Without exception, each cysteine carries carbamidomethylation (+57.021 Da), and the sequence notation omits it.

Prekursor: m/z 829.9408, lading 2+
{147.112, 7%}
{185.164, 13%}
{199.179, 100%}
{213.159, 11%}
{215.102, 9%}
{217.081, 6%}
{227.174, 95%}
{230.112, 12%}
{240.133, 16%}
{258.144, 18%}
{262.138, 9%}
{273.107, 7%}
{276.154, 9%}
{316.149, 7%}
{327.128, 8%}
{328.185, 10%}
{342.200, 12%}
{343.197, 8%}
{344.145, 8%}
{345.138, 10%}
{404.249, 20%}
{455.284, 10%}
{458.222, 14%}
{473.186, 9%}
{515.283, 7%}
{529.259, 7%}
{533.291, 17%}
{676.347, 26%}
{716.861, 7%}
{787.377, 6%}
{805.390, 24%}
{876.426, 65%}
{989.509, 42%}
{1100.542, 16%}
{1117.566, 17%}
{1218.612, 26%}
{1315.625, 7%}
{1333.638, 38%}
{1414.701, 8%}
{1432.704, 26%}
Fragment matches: 199.179: a_2, 227.174: b_2, 876.426: y_7, 989.509: y_8, 1333.638: y_11, 1432.704: y_12, 676.347: y_5, 1218.612: y_10, 805.390: y_6, 404.249: y_3, 258.144: y_2-H2O, 1117.566: y_9, 533.291: y_4, 1100.542: y_9-NH3, 458.222: internal-DTQL, 185.164: internal-LV-CO, 230.112: internal-TQ, 213.159: internal-LV, 345.138: internal-DTQ, 328.185: internal-LVD, 473.186: internal-AEE(+14.02)E, 215.102: internal-VD, 276.154: y_2, 1414.701: y_12-H2O, 327.128: internal-DTQ-H2O, 343.197: internal-TQL, 344.145: internal-AEE(+14.02), 716.861: y_12²⁺, 316.149: internal-VDT, 147.112: y_1, 1315.625: y_11-H2O, 273.107: internal-EE(+14.02), 515.283: y_4-H2O, 787.377: y_6-H2O, 217.081: internal-DT
ID: ILVDTQLAEE(+14.02)EKEK
Assignment confidence: probable
Molecular formula: C72H123N17O27
Mass error: -6.3 ppm
Share of listed intensity explained: 93%
Cleavages seen: 12 of 13
Species: Flavobacterium johnsoniae
Neutral mass: 1657.867 Da

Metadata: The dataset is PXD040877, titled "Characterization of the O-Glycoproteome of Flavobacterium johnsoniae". The sample was taken from Flavobacterium johnsoniae UW101. Sample conditions: strain: UW101; material: soluble fraction; extract: SDS-PAGE gel bands, trypsin digest. Digest: trypsin. Acquired on Orbitrap Fusion Lumos.